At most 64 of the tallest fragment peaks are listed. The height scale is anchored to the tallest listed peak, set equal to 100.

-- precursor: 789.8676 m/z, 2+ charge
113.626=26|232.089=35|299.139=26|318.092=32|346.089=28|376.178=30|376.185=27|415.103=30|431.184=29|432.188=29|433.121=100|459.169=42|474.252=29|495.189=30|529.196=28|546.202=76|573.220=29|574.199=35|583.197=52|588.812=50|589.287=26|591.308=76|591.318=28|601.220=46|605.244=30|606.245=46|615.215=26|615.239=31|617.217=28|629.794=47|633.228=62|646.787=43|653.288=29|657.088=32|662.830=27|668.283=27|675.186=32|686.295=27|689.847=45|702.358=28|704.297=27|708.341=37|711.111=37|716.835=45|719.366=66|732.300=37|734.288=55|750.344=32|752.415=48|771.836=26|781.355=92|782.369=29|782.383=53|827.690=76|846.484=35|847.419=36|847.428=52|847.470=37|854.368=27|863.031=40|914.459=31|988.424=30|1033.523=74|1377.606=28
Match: SDDDLSVQQKSTQQ
Posterior probability: 98%
PTMs: none; Theoretical neutral mass: 1577.7169 Da; Mass error: +2.4 ppm; Matched intensity: 35%; Bond coverage: 9 of 13; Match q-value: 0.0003; Precursor neutral mass: 1577.721 Da; Residues the ladder does not order: S1-D3, K10-S11, T12-Q13
Marked peaks:
b4+	433.12
precursor-NH3++	781.36
b5+	546.20
y5+	591.31
y9+	1033.52
y6+	719.37
b6+	633.23
y7+	847.43
b13++	716.84
internal DDDL	459.17
b7+	732.30
b3+	318.09
b4-H2O+	415.10
b9+	988.42
internal DDD	346.09
y3+	376.19
b6-H2O+	615.22

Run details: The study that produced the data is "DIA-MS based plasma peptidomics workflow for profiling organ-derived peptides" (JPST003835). Origin (species): Mus musculus. Recorded for this sample: material: muscle; extract: endogenous peptide extract. The peptides went into the measurement without being digested by a protease. Tandem mass spectra were obtained on timsTOF HT.